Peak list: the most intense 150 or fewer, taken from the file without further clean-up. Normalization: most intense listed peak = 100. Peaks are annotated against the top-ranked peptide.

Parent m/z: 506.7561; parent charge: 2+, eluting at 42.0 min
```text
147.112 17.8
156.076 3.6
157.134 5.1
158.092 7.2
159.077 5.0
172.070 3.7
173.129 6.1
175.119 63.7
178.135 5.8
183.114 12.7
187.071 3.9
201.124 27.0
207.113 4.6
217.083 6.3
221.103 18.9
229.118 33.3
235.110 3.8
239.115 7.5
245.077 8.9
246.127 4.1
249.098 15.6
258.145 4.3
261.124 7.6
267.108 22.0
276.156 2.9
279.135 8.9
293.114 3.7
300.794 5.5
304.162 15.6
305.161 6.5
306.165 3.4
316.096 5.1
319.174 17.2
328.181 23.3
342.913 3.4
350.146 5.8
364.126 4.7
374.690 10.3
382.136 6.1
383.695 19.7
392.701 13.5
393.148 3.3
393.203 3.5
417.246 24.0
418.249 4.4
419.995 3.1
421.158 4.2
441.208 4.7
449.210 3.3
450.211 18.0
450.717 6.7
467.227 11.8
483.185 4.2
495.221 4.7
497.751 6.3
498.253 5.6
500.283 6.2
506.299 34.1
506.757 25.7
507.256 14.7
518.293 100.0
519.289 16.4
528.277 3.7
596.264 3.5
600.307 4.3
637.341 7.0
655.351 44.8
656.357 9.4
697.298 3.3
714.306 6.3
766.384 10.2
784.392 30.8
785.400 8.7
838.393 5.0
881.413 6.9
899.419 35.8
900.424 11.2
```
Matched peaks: 158.092 -> y1-NH3, 175.119 -> y1, 201.124 -> a2, 217.083 -> int(DE-CO), 221.103 -> int(HT-H2O), 229.118 -> b2, 239.115 -> int(HT), 245.077 -> int(DE), 249.098 -> int(EH-H2O), 267.108 -> int(EH), 304.162 -> y2, 319.174 -> y5-H2O^2+, 328.181 -> y5^2+, 364.126 -> int(DEH-H2O), 382.136 -> int(DEH), 383.695 -> y6-H2O^2+, 392.701 -> y6^2+, 393.203 -> y6^2+ M+1, 417.246 -> y3, 418.249 -> y3 M+1, 441.208 -> y7-H2O^2+, 450.211 -> y7^2+, 450.717 -> y7^2+ M+1, 467.227 -> a4, 483.185 -> int(DEHT), 495.221 -> b4, 497.751 -> parent-H2O^2+, 498.253 -> parent-H2O^2+ M+1, 500.283 -> y4-H2O, 506.757 -> parent^2+, 507.256 -> parent^2+ M+1, 518.293 -> y4, 596.264 -> b5, 637.341 -> y5-H2O, 655.351 -> y5, 656.357 -> y5 M+1, 766.384 -> y6-H2O, 784.392 -> y6, 785.400 -> y6 M+1, 838.393 -> b7, 881.413 -> y7-H2O, 899.419 -> y7, 900.424 -> y7 M+1
Peptide call: LDEHTLER
Probability: 99%
Modifications: none
Calculated mass: 1011.4985 Da
Share of listed intensity explained: 76%
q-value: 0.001
Source protein: Sulfotransferase 1B1 (Sult1b1, P52847)
Residues: 216-223
Organism: Rattus norvegicus

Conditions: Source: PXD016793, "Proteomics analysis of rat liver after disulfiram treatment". The sample analysed here came from Rattus norvegicus. Protease for the digest: trypsin. Note that the data were acquired on Q Exactive with HCD fragmentation.